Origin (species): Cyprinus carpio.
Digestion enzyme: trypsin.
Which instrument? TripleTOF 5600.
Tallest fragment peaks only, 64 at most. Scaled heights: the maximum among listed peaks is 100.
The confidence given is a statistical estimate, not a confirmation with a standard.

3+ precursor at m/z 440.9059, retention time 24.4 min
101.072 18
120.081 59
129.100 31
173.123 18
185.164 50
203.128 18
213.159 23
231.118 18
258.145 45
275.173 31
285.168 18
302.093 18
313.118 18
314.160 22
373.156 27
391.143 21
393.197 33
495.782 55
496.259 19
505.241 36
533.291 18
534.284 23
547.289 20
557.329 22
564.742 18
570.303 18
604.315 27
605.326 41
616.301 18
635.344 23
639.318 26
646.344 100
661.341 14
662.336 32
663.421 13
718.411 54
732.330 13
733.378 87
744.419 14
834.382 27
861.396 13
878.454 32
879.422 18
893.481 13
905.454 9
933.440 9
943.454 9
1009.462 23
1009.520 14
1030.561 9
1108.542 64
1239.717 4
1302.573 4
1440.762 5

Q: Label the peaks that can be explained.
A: 275.17 y2, 605.33 y5, 718.41 y6, 878.45 y7, 1009.46 y8, 505.24 y8++, 1108.54 y9, 604.32 y10++, 213.16 b2, 258.15 y2-NH3, 861.40 y7-NH3, 185.16 a2, 101.07 imm(Q)

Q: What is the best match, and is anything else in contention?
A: LVVMC(+57.02)LSKDQK (confidence 99%)

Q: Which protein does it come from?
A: Cofilin-2-like (cfl1l, A0A8C2K9K4), residues 33 to 43.

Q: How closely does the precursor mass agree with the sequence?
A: Calculated m/z 440.9053 implies an error of +1.3 ppm.

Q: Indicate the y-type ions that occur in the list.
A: y2, y5, y6, y7, y8, y9 and y10.